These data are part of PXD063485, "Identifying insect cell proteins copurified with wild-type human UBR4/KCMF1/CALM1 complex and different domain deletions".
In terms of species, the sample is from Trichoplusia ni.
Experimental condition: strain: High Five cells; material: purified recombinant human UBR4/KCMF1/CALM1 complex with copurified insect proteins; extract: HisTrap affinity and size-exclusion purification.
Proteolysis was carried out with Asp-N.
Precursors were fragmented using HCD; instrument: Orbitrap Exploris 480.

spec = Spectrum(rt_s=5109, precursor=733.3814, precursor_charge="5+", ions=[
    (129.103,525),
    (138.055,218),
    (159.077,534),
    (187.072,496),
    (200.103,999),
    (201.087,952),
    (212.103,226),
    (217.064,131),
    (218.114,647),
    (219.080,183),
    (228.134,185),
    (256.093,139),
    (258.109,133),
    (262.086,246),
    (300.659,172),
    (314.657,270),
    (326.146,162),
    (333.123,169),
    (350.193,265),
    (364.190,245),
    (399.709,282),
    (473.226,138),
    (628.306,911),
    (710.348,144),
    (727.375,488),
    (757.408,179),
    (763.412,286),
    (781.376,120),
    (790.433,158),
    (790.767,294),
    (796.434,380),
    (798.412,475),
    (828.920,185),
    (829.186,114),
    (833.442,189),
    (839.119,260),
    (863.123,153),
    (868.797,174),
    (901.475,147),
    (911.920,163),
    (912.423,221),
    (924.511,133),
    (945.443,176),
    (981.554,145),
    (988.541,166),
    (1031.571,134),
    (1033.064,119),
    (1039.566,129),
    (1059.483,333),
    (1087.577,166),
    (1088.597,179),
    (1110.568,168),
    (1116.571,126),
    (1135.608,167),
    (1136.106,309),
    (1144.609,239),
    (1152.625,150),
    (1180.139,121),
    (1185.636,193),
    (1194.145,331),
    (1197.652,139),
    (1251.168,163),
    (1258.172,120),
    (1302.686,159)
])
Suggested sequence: DAAKNQVAM(ox)NPNNTIFDAKRLIGRKFEDATVQA [90%]
PTMs: oxidation on M9
Chemical formula: C157H256N48O51S
Backbone bonds with an ion: 9 of 32
Observed mass: 3661.871 Da
Assignments: 200.10 y2-H2O, 201.09 y2-NH3, 628.31 b6, 218.11 y2, 159.08 a2, 187.07 b2, 727.38 b7, 798.41 b8, 1059.48 b10, 399.71 b8++, 314.66 b6++, 262.09 internal M(ox)N, 364.19 b7++, 212.10 internal NP, 228.13 internal QV, 219.08 internal AM(ox), 945.44 b9, 868.80 y23+++, 333.12 internal AM(ox)N, 326.15 internal NPN, 710.35 b7-NH3, 473.23 b9++, 258.11 b3, 1033.06 y18++